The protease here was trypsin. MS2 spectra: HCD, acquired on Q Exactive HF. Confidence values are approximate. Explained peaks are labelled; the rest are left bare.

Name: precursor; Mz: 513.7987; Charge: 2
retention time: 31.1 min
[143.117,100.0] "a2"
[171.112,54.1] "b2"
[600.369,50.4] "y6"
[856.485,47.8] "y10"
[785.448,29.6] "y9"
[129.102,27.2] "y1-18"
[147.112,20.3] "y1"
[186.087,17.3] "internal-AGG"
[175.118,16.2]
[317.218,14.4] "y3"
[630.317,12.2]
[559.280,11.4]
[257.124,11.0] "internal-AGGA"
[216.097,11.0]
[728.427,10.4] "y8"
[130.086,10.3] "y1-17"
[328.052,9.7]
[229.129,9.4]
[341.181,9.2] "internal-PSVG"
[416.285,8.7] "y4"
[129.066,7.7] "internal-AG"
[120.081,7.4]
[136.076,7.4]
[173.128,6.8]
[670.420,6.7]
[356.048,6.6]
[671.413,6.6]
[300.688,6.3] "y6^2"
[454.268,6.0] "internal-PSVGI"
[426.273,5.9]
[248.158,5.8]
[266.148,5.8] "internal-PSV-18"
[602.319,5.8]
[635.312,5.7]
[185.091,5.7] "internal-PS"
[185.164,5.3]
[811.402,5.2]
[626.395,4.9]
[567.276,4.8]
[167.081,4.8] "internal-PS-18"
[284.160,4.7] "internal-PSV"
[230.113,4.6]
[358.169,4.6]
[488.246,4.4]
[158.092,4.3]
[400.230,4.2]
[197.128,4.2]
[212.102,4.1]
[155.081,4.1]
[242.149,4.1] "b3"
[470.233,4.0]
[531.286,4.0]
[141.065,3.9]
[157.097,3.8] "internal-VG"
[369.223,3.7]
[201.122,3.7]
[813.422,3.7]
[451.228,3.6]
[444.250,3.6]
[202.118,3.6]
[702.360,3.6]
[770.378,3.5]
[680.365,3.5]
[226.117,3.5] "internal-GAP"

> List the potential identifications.
AVAGGAPSVGIK
ID confidence: confident

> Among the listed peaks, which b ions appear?
b2 and b3.